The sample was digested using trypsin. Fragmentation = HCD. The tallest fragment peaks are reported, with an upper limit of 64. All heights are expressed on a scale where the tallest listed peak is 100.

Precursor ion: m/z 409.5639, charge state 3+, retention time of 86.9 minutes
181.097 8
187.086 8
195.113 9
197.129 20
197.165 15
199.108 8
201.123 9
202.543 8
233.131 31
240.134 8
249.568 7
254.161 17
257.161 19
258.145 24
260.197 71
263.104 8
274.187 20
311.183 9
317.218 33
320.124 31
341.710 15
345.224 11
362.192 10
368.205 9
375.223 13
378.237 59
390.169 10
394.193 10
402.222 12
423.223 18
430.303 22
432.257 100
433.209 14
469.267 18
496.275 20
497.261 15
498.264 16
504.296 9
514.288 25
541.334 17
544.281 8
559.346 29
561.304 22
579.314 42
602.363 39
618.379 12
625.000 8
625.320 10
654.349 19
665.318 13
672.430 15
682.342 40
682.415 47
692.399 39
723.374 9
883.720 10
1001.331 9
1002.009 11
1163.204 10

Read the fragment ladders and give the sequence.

With a charge of 3+, the precursor at m/z 409.5639 amounts to 1225.670 Da as a neutral molecule.

The y ions, taken from the C-terminus, build up from water plus a proton (19.018):
y2 274.187: +255.169 = a mass that would fit R + V
y3 345.224: +71.037 = A
y4 432.257: +87.033 = S
y6 602.363: +170.106 = a mass that would fit A + V, or G + L/I
Going from the last y ion to the whole peptide (MH+): 624.31 = residues left unassigned

b series (read from the N-terminus; start 1.007, a proton):
b2 254.161: +253.154 = a mass that would fit P + R
b3 311.183: +57.022 = G
b4 497.261: +186.078 = W
b5 625.320: +128.059 = Q
b6 682.342: +57.022 = G

Across the two ladders, b 682.342 to the complement of y 432.257: 113.09 = L/I

These steps get as far as [253.154]GWQGLSA[255.169], leaving the gaps open. Any L could be I.

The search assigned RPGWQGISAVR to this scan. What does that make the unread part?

The gap of 253.154 is RP, calculated 253.154.
The gap of 255.169 is VR, calculated 255.170.
Total: 1225.668 Da calculated, 1225.670 Da from the precursor.

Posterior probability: 99%
Ion assignments:
* 240.134 = int(GIS-H2O)
* 254.161 = b2
* 257.161 = y2-NH3
* 258.145 = int(GIS)
* 274.187 = y2
* 311.183 = b3
* 345.224 = y3
* 432.257 = y4
* 469.267 = a4
* 497.261 = b4
* 602.363 = y6
* 625.320 = b5
* 654.349 = a6
* 665.318 = b6-NH3
* 682.342 = b6